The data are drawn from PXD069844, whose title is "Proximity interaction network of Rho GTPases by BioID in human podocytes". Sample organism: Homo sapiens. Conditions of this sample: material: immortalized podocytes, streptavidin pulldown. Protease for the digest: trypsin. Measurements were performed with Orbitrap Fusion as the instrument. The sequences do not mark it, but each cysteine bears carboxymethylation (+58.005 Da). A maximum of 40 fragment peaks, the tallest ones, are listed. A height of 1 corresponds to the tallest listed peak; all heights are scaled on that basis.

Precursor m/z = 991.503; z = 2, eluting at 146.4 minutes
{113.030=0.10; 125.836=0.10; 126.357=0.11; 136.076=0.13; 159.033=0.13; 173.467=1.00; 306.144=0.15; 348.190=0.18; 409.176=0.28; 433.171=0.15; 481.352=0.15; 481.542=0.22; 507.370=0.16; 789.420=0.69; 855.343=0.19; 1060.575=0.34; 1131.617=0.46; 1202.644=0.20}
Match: YAICSALAASALPALVM(ox)S(fo)K
Confidence: about even, 40%
Peaks accounted for:
mz,ion
136.076,immonium Y
348.190,b3
409.176,y3
789.420,y7
1060.575,y10
1131.617,y11
1202.644,y12